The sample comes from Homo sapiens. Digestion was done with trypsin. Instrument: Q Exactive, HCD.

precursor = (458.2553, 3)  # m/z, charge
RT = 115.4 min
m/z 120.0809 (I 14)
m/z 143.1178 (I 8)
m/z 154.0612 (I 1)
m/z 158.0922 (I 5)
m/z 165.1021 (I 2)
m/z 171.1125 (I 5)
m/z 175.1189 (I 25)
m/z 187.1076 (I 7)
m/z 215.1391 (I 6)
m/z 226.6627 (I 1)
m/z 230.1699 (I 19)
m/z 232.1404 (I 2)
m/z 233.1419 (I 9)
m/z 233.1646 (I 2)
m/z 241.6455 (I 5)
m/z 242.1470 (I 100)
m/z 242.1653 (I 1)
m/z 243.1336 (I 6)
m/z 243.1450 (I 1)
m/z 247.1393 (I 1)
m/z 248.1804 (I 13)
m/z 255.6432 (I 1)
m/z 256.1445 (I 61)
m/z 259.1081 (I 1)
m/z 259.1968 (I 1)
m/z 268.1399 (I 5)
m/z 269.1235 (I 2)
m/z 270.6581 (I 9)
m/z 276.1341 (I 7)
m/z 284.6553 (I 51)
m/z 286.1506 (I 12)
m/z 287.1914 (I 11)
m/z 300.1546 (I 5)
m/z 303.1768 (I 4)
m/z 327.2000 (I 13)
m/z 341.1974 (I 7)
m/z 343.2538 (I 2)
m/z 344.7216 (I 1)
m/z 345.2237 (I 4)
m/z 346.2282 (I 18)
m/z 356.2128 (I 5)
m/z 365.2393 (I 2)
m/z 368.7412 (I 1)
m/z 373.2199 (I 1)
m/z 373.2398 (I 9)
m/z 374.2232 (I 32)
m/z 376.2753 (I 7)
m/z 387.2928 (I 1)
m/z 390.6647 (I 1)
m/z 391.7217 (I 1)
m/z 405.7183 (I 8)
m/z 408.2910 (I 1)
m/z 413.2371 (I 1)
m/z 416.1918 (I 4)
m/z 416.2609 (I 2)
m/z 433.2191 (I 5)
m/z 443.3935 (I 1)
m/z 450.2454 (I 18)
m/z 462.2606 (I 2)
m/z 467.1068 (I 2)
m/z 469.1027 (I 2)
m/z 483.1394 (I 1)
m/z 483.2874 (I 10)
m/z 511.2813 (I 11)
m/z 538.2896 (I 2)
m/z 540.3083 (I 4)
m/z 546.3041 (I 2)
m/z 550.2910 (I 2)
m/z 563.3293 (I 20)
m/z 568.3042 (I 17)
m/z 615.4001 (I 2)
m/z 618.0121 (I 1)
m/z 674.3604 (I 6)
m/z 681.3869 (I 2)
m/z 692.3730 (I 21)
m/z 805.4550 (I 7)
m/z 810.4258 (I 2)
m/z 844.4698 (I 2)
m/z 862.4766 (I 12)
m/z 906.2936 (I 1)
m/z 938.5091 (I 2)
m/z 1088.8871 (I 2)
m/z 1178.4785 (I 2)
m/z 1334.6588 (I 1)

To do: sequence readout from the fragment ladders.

Precursor (3+) at m/z 458.2553: neutral mass 1371.744 Da.

y ladder (C-terminus first), start = water + proton (19.018):
y1 175.1189: +156.1011 = R
y2 303.1768: +128.0579 = Q
y3 450.2454: +147.0686 = F
y4 563.3293: +113.0839 = L/I
y5 692.3730: +129.0437 = E
y6 805.4550: +113.0820 = L/I
y7 862.4766: +57.0216 = G
From: last y ion; to: whole peptide (MH+); difference: 510.27 = a gap that this step does not resolve

b-ion series, N-terminus onward, starting at 1.007 (a proton):
b1 287.1914: +286.1841 = G with the terminal +229.16
b2 374.2232: +87.0318 = S
b3 511.2813: +137.0581 = H
b4 568.3042: +57.0229 = G
b5 681.3869: +113.0827 = L/I
b6 810.4258: +129.0389 = E

The matched peptide reads [TMT6plex]-GSHGLEIFQR and has a calculated mass of 1371.746 Da. Caveat: nothing in these steps tells L from I.

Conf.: 99%
Identified fragments: Imm-F at 120.0809; int(GL-CO) at 143.1178; y1-NH3+ at 158.0922; int(GL) at 171.1125; y1+ at 175.1189; int(LE-CO) at 215.1391; intact tag at 230.1699; int(LE) at 243.1336; b3-H2O++ at 247.1393; b3++ at 256.1445; a1+ at 259.1968; int(FQ) at 276.1341; b4++ at 284.6553; y2-NH3+ at 286.1506; b1+ at 287.1914; int(GLE) at 300.1546; y2+ at 303.1768; b5++ at 341.1974; a2+ at 346.2282; b2-H2O+ at 356.2128; b2+ at 374.2232; b6++ at 405.7183; int(GLEI) at 413.2371; y3-NH3+ at 433.2191; y3+ at 450.2454; b7++ at 462.2606; a3+ at 483.2874; b3+ at 511.2813; a4+ at 540.3083; y4-NH3+ at 546.3041; b4-H2O+ at 550.2910; y4+ at 563.3293; b4+ at 568.3042; y5-H2O+ at 674.3604; b5+ at 681.3869; y5+ at 692.3730; y6+ at 805.4550; b6+ at 810.4258; y7-H2O+ at 844.4698; y7+ at 862.4766